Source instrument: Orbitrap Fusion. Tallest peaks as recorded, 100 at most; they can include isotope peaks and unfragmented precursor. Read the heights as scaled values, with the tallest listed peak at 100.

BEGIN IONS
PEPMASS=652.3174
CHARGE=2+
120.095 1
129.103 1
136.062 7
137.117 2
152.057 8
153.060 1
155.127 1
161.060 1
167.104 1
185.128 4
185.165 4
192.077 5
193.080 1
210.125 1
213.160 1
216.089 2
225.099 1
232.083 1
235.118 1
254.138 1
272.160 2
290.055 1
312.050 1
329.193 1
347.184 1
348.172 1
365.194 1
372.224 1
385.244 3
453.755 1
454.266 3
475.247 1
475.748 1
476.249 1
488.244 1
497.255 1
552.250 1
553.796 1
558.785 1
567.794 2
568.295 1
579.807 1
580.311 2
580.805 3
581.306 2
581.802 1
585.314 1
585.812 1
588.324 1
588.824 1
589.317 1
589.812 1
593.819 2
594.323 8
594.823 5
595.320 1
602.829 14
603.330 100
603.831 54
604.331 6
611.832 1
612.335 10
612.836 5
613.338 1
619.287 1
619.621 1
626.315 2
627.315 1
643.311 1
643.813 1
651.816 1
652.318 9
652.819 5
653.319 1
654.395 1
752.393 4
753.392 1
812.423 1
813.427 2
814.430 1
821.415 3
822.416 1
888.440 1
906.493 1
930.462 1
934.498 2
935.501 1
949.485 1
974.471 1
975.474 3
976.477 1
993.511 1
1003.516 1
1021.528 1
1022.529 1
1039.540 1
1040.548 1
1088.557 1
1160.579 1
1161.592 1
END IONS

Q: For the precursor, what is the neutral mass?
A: 1302.620 Da, found by subtracting 1.00728 from the m/z and multiplying the difference by 2.

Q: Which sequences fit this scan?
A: VLSNR[Label:13C(6)15N(4)]GDS[Phospho]LSR[Label:13C(6)15N(4)] - 99%

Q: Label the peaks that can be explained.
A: y1 (185.128), y2 (272.160), y3 (385.244), b2 (213.160), b7 (752.393), y4-H3PO4 (454.266), y6-H3PO4 (626.315), y9-H3PO4^2+ (497.255), y10-H3PO4^2+ (553.796), b8-H3PO4 (821.415), b9-H3PO4 (934.498), b10-H3PO4 (1021.528), a2 (185.165), precursor-H3PO4^2+ (603.330), precursor-H2O^2+ (643.311), precursor^2+ (652.318), precursor-H3PO4^2+ M+1 (603.831), precursor-H3PO4^2+ M+2 (604.331), y6-H3PO4 M+1 (627.315), precursor-H2O^2+ M+1 (643.813), precursor^2+ M+1 (652.819), precursor^2+ M+2 (653.319), b7 M+1 (753.392), b8-H3PO4 M+1 (822.416), b9-H3PO4 M+1 (935.501), b10-H3PO4 M+1 (1022.529)